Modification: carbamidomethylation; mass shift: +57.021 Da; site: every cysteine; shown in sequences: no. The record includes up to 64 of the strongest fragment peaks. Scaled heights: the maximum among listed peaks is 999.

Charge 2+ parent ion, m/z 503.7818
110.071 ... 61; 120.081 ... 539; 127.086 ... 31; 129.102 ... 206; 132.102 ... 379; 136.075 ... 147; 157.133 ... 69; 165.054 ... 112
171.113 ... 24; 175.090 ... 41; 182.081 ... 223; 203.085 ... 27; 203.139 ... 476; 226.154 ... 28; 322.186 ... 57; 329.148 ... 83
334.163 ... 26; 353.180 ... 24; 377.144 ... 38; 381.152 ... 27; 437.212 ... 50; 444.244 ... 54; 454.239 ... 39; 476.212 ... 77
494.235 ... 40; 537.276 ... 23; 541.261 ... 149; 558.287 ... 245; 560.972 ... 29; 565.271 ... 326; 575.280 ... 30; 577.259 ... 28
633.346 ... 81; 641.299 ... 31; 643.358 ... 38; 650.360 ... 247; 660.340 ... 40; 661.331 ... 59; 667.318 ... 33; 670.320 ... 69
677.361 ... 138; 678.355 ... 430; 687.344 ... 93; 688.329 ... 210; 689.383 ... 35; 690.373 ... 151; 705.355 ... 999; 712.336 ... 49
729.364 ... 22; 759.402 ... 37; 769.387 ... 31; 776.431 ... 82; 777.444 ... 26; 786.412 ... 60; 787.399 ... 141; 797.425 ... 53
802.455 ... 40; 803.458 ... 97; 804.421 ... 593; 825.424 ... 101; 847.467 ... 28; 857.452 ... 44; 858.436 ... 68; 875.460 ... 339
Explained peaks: immonium F (120.081); y1 (132.102); internal-VA (171.113); y2 (203.139); b6++ (353.180); internal-DNF (377.144); b4 (444.244); internal-VDNF (476.212); b5-NH3 (541.261); b5 (558.287); y6-H2O (660.340); a6 (677.361); b6-H2O (687.344); b6-NH3 (688.329); b6 (705.355); y7-H2O (759.402); a7 (776.431); b7-H2O (786.412); b7-NH3 (787.399); b7 (804.421); a8 (847.467); b8-H2O (857.452); b8-NH3 (858.436); b8 (875.460)
Leading candidate: KTVDNFVAL (prob. 99%)
Modifications: none
Monoisotopic mass: 1005.5495 Da
Protein: Peptidyl-prolyl cis-trans isomerase B (PPIB, P23284)
Precursor neutral mass: 1005.549 Da
Stretches of unproven order: K1-D4

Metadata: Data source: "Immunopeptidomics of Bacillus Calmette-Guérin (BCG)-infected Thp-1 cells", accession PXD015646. The sample: organism: Homo sapiens infected with Mycobacterium bovis BCG; strain: THP-1; material: macrophage-like cells (PMA-differentiated); treatment: infection with BCG-GFP; extract: HLA class I-bound peptides (W6/32 immunoprecipitation); fraction: pooled even HPLC fractions. Digestion protocol: none (no protease). Instrument for these spectra: Orbitrap Fusion Lumos.